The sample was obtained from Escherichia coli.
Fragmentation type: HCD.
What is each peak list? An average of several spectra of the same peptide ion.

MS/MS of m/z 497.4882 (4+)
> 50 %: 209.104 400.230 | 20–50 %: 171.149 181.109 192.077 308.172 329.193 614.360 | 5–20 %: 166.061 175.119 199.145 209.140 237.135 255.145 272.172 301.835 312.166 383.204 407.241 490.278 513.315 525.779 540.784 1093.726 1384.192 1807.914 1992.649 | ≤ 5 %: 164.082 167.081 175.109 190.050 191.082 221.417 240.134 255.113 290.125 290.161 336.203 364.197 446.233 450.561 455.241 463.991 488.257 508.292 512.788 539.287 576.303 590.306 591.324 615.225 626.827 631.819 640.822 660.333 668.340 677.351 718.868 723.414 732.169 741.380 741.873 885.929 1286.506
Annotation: internal VV-CO = 171.149, y1 = 175.119, a2 = 181.109, internal VV = 199.145, b2 = 209.104, y2-NH3 = 255.145, y2 = 272.172, y3-NH3 = 312.166, y3 = 329.193, y4-NH3 = 383.204, y4 = 400.230, y13^3+ = 488.257, y5 = 513.315, y6 = 614.360, y11^2+ = 631.819
Best hit: HAH[Phospho]VVTT[Phospho]TTHKTLAGPR 30%; alternatively HAH[Phospho]VVTTTT[Phospho]HKTLAGPR 30%; alternatively HAH[Phospho]VVTTT[Phospho]THKTLAGPR 25%; alternatively HAH[Phospho]VVT[Phospho]TTTHKTLAGPR 10%
The doubt is over which residue is modified.
Source protein: Serine hydroxymethyltransferase (glyA, P0A825)